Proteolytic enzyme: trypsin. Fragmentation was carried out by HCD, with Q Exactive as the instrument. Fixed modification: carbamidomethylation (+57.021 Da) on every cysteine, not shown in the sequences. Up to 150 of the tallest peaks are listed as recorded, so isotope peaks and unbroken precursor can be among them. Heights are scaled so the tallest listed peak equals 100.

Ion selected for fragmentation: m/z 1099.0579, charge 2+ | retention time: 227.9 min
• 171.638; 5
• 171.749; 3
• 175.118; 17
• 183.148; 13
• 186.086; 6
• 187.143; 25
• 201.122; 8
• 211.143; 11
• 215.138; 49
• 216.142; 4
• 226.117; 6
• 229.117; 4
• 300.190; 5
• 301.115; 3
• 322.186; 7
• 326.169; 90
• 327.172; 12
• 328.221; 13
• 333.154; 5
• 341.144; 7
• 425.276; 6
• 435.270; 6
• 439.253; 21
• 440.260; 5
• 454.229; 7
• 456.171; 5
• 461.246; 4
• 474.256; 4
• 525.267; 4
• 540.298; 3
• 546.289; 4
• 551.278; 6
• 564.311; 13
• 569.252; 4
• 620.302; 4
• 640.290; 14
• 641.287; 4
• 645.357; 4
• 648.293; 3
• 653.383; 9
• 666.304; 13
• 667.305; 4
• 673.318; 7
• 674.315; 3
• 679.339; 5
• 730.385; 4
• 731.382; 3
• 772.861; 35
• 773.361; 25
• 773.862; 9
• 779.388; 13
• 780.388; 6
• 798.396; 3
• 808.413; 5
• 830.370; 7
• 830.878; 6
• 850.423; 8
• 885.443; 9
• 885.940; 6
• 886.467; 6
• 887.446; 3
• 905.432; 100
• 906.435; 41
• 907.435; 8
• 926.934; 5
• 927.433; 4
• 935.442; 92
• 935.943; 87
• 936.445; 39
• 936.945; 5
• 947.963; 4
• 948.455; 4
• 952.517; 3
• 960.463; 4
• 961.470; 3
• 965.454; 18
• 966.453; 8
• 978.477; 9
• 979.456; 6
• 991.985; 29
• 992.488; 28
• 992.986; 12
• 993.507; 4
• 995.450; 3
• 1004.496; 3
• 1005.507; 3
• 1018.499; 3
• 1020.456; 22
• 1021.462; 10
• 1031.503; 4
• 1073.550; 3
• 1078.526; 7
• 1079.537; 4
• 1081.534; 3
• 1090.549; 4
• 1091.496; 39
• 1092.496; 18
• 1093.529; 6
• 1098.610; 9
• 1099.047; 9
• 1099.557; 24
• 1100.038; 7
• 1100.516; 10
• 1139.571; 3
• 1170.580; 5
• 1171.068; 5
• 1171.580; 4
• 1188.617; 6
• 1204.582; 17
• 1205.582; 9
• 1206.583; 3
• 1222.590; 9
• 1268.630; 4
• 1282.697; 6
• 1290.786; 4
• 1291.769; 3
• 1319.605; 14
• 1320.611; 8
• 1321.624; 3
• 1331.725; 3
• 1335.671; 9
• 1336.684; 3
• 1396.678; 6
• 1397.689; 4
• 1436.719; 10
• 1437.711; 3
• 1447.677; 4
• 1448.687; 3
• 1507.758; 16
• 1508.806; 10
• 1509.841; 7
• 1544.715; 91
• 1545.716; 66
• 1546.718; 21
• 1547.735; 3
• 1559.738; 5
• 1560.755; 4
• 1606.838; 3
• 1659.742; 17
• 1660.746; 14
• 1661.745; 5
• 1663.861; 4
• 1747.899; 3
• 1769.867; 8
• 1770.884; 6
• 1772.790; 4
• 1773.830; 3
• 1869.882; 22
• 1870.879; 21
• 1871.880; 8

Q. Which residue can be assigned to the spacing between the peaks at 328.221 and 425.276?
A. The residue mass of proline (P) is 97.053, which matches the gap of 97.055.

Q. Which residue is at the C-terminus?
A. The residue is arginine (R).

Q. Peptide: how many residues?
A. 19 residues.

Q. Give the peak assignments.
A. y7 (905.432), y16^2 (935.442), y13 (1544.715), int. PLD (326.169), y16^2 isotope (935.943), y13 isotope (1545.716), b2 (215.138), y7 isotope (906.435), y16^2 2nd isotope (936.445), y9 (1091.496), y13^2 (772.861), y17^2 (991.985), y17^2 isotope (992.488), y13^2 isotope (773.361), a2 (187.143), y16 (1869.882), y8 (1020.456), y13 2nd isotope (1546.718), int. LPLD (439.253), y16 isotope (1870.879), y9 isotope (1092.496), y14 (1659.742), y1 (175.118), y10 (1204.582), int. PQDIAD (640.290), y11 (1319.605), y14 isotope (1660.746), int. LP-CO (183.148), y4 (564.311), b3 (328.221), int. PLDPQD (666.304), int. PLD isotope (327.172), y17^2 2nd isotope (992.986), int. LP (211.143), y8 isotope (1021.462), y13^2 2nd isotope (773.862), y10 isotope (1205.582), b6 (653.383), parent^2 (1099.047), y16 2nd isotope (1871.880), y11 isotope (1320.611), y7 2nd isotope (907.435), int. LD-CO (201.122), y2 (322.186), int. DPQ (341.144), int. LDPQ (454.229), y14^2 (830.370), b4 (425.276), y3 (435.270), y14^2 isotope (830.878), int. PLDPQ (551.278), int. PQ (226.117), y16^2 3rd isotope (936.945), y16-NH3^2 (926.934), y5 (679.339), int. LPLD isotope (440.260), y14 2nd isotope (1661.745), int. DPQD (456.171), b2 isotope (216.142), int. PLDPQD isotope (667.305), int. PQDIA (525.267), y16-NH3^2 isotope (927.433), int. LD (229.117), y11 2nd isotope (1321.624), y10 2nd isotope (1206.583)

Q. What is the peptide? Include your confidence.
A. TLLPLDPQDIADPEDEIFR
Reliability: 99%

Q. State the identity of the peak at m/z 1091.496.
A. That peak, m/z 1091.496, is y9: the last 9 residues (ADPEDEIFR), charge 1+.

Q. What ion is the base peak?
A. m/z 905.432 is assigned as y7, that is, the last 7 residues (PEDEIFR), charge 1+.

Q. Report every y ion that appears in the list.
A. y1, y2, y3, y4, y5, y7, y8, y9, y10, y11, y13, y14, y16 and y17.